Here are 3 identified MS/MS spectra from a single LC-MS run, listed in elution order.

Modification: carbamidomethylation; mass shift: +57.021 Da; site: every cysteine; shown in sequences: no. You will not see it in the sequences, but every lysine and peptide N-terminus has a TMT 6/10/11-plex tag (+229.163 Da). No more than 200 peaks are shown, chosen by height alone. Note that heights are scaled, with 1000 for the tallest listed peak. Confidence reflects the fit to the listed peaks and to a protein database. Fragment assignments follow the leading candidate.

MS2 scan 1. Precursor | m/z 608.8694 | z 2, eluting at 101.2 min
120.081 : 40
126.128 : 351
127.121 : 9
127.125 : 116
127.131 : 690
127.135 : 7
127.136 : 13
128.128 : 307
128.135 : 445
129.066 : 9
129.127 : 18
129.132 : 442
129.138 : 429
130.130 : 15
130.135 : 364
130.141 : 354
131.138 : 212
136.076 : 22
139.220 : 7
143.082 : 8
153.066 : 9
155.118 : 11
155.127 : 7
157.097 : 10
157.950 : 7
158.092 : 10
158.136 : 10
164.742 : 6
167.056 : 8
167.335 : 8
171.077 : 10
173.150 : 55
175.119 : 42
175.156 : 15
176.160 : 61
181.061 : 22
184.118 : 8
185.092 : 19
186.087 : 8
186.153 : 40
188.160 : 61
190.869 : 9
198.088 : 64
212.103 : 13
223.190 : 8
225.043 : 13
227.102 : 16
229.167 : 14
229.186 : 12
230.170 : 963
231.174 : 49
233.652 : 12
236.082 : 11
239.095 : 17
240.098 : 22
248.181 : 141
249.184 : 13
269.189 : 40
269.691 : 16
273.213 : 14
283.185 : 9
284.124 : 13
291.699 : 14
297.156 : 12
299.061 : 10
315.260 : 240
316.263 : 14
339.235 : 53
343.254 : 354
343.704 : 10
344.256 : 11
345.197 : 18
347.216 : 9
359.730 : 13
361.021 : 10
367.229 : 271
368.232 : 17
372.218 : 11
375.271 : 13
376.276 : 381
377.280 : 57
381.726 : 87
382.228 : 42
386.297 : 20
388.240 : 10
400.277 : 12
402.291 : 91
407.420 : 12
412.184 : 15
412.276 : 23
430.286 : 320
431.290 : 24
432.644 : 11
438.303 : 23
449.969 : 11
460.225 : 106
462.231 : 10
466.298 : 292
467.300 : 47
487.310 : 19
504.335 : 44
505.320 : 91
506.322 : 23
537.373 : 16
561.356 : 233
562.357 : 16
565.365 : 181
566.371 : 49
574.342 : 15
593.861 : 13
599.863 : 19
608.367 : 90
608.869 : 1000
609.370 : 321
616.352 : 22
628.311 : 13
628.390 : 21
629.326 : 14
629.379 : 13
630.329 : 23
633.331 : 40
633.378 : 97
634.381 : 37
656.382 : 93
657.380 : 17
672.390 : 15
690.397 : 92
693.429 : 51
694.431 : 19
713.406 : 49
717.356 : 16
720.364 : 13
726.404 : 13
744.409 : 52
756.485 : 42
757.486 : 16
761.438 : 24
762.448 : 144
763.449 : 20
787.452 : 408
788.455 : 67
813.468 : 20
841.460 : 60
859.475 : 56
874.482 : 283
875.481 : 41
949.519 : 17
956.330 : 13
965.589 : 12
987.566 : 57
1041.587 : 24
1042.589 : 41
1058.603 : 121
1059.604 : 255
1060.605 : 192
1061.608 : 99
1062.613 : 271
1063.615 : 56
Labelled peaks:
126.128,reporter
127.121,reporter
127.125,reporter
127.131,reporter
127.135,reporter
127.136,reporter
128.128,reporter
128.135,reporter
129.127,reporter
129.132,reporter
129.138,reporter
130.130,reporter
130.135,reporter
130.141,reporter
131.138,reporter
230.170,tag ion
231.174,tag ion isotope
284.124,PEG internal
315.260,a1
316.263,a1 isotope
343.254,b1
344.256,b1 isotope
376.276,y1
377.280,y1 isotope
402.291,a2
412.184,PEGQ internal
412.276,b2-H2O
430.286,b2
431.290,b2 isotope
487.310,y2-NH3
504.335,y2
561.356,y3
562.357,y3 isotope
599.863,parent-H2O++
608.869,parent++
609.370,parent++ isotope
628.390,a4
656.382,b4
657.380,b4 isotope
672.390,y4-H2O
690.397,y4
713.406,b5
787.452,y5
788.455,y5 isotope
813.468,a6
841.460,b6
874.482,y6
875.481,y6 isotope
Match: LSPEGQK
Chance of being right: 0.99
Runners-up: n/a
Calculated monoisotopic mass: 1215.7229 Da
Error: +1.1 ppm
Share of listed intensity explained: 67%
Bond coverage: 6 of 6
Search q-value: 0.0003
Protein's organism: Homo sapiens

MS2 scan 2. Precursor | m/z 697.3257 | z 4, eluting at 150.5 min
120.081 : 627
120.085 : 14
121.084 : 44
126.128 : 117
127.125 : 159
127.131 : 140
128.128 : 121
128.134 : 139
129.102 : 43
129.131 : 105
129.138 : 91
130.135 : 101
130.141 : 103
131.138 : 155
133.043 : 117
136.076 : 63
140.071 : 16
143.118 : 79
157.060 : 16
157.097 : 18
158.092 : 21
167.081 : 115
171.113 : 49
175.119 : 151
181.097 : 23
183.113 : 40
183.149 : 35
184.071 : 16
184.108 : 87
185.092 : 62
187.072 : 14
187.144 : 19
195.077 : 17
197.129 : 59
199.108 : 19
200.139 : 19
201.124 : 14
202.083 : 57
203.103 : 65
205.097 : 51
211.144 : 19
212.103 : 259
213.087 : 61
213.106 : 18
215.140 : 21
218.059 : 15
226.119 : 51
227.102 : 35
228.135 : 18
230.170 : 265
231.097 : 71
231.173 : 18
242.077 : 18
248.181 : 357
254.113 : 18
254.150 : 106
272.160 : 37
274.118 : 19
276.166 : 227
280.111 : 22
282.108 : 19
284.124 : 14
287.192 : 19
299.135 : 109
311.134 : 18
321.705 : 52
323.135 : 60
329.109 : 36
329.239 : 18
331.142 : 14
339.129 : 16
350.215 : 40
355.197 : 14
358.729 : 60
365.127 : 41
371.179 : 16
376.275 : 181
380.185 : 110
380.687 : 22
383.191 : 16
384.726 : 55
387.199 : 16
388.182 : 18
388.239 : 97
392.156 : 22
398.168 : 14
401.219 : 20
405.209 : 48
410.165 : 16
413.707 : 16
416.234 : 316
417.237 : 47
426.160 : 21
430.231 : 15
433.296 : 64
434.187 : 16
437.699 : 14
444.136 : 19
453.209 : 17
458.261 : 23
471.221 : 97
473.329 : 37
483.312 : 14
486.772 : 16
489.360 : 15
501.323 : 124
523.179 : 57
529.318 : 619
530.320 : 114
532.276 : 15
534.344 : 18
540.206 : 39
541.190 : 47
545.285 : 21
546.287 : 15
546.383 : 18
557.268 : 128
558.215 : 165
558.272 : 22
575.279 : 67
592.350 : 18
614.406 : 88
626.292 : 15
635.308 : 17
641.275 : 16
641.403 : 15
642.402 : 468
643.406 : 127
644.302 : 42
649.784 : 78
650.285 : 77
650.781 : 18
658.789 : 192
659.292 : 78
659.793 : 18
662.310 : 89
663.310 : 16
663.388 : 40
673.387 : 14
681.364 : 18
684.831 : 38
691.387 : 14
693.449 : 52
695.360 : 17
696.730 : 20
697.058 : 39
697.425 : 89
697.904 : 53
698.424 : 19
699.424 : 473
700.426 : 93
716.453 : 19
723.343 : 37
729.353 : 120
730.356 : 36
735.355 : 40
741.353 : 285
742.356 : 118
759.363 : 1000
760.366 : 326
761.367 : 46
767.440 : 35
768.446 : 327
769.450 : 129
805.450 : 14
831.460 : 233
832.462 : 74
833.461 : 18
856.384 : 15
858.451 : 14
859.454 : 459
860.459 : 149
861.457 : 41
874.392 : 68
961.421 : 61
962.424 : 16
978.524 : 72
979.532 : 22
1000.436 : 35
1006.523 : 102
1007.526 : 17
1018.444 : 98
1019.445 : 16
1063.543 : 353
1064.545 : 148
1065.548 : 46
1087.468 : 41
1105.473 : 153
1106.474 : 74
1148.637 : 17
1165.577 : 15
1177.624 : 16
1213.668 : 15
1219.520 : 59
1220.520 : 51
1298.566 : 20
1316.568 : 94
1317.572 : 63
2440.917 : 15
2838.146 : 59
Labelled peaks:
120.081,immonium F
121.084,immonium F isotope
126.128,reporter
127.125,reporter
127.131,reporter
128.128,reporter
128.134,reporter
129.131,reporter
129.138,reporter
130.135,reporter
130.141,reporter
131.138,reporter
133.043,immonium C(cam)
158.092,y1-NH3
175.119,y1
230.170,tag ion
231.173,tag ion isotope
254.150,GLT-H2O internal
272.160,GLT internal
276.166,y2
287.192,b1
299.135,PNS internal
311.134,y5-H2O++
331.142,LGC internal
365.127,GCF internal
387.199,y3-H2O
388.182,y3-NH3
388.239,a2
405.209,y3
416.234,b2
417.237,b2 isotope
501.323,a3
529.318,b3
530.320,b3 isotope
558.215,PNSGSD internal
575.279,y5-CH4SO
614.406,a4
642.402,b4
643.406,b4 isotope
662.310,y6-CH4SO
663.310,y6-CH4SO isotope
699.424,b5
700.426,b5 isotope
759.363,y7-CH4SO
760.366,y7-CH4SO isotope
761.367,y7-CH4SO 2nd isotope
831.460,a6
832.462,a6 isotope
833.461,a6 2nd isotope
859.454,b6
860.459,b6 isotope
861.457,b6 2nd isotope
874.392,y8-CH4SO
961.421,y9-CH4SO
962.424,y9-CH4SO isotope
978.524,a7
979.532,a7 isotope
1006.523,b7
1007.526,b7 isotope
1018.444,y10-CH4SO
1019.445,y10-CH4SO isotope
1063.543,b8
1064.545,b8 isotope
1065.548,b8 2nd isotope
1105.473,y11-CH4SO
1106.474,y11-CH4SO isotope
1219.520,y12-CH4SO
1220.520,y12-CH4SO isotope
1316.568,y13-CH4SO
1317.572,y13-CH4SO isotope
Match: GELLGCFGLTEPNSGSDPSSM[Oxidation]ETR
Chance of being right: 0.90
Runners-up: n/a
Calculated monoisotopic mass: 2785.2738 Da
Error: -0.0 ppm
Share of listed intensity explained: 62%
Bond coverage: 11 of 23
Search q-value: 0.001
Protein's organism: Homo sapiens

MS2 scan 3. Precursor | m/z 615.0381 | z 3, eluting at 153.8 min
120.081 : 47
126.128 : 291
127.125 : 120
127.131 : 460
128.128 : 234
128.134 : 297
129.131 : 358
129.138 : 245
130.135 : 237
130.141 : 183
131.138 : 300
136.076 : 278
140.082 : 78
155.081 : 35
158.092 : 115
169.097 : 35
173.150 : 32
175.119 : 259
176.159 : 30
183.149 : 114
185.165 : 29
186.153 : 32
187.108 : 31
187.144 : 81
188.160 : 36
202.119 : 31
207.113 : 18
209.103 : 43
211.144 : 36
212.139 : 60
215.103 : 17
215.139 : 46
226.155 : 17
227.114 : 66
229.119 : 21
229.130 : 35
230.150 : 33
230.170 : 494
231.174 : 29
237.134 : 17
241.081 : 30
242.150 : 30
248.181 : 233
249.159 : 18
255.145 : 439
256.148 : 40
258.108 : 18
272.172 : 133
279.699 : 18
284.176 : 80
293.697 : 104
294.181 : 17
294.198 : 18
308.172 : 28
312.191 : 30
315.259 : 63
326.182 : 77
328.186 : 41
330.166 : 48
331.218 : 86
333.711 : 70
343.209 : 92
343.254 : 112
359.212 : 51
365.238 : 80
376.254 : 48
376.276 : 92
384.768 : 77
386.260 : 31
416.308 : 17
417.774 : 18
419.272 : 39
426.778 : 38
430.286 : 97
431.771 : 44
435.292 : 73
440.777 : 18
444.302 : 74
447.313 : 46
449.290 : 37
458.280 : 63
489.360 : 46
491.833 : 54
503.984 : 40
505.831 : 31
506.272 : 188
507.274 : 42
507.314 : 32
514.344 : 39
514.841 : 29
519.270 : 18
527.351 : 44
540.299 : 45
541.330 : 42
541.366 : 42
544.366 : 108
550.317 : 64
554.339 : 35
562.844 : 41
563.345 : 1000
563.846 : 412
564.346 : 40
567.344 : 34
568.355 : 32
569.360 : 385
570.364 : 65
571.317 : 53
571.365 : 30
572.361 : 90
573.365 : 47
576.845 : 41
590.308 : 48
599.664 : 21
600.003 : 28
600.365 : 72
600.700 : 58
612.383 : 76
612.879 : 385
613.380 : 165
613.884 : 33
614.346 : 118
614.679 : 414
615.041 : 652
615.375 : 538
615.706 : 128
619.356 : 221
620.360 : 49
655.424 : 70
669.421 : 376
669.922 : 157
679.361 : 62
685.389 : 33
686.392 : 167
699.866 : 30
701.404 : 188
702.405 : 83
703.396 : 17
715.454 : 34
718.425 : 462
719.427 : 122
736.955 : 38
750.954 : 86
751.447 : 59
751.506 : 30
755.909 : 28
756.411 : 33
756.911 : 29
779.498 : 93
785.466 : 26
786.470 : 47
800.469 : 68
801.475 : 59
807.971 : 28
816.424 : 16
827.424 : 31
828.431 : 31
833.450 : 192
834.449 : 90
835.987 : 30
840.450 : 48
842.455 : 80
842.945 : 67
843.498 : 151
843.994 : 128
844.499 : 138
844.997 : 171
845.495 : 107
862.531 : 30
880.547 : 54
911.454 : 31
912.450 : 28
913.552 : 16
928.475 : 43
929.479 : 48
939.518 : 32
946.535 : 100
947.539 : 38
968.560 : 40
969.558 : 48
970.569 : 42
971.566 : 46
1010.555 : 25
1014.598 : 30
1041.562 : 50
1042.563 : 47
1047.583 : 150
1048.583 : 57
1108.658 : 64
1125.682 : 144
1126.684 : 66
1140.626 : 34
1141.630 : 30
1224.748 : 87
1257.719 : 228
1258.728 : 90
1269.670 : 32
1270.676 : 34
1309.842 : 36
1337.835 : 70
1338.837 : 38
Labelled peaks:
126.128,reporter
127.125,reporter
127.131,reporter
128.128,reporter
128.134,reporter
129.131,reporter
129.138,reporter
130.135,reporter
130.141,reporter
131.138,reporter
136.076,immonium Y
158.092,y1-NH3
169.097,AP internal
175.119,y1
183.149,PI-CO internal
187.108,DV-CO internal
187.144,IT-CO internal
211.144,PI internal
215.103,DV internal
215.139,IT internal
229.119,LD internal
230.170,tag ion
231.174,tag ion isotope
255.145,y2-NH3
256.148,y2-NH3 isotope
272.172,y2
293.697,b3++
294.181,PIT-H2O internal
294.198,b3++ isotope
312.191,PIT internal
315.259,a1
326.182,y3-NH3
328.186,LDV internal
330.166,TLD internal
333.711,b4-NH3++
343.209,y3
343.254,b1
430.286,b2
440.777,b6-NH3++
449.290,b6++
505.831,b7++
506.272,y4
507.274,y4 isotope
540.299,PITLD internal
554.339,b8-H2O++
563.345,b8++
563.846,b8++ isotope
564.346,b8++ 2nd isotope
569.360,b3-NH3
570.364,b3-NH3 isotope
571.365,b3-NH3 2nd isotope
612.879,b9++
613.380,b9++ isotope
613.884,b9++ 2nd isotope
615.041,parent+++
615.375,parent+++ isotope
615.706,parent+++ 2nd isotope
619.356,y5
620.360,y5 isotope
669.421,b10++
669.922,b10++ isotope
701.404,y6-NH3
702.405,y6-NH3 isotope
718.425,y6
719.427,y6 isotope
750.954,b11++
779.498,b5-NH3
786.470,b12++
816.424,y7-NH3
833.450,y7
834.449,y7 isotope
880.547,b6-NH3
946.535,y8
947.539,y8 isotope
1047.583,y9
1048.583,y9 isotope
1108.658,b8-NH3
1125.682,b8
1126.684,b8 isotope
1224.748,b9
1257.719,y11
1258.728,y11 isotope
1309.842,a10
1337.835,b10
1338.837,b10 isotope
Match: LSRPITLDVLYAPR
Chance of being right: 0.99
Runners-up: n/a
Calculated monoisotopic mass: 1842.0930 Da
Error: -0.3 ppm
Share of listed intensity explained: 68%
Bond coverage: 12 of 13
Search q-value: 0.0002
Protein's organism: Homo sapiens

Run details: Species: Homo sapiens. Cleaved with trypsin. Data were collected with HCD fragmentation on Q Exactive.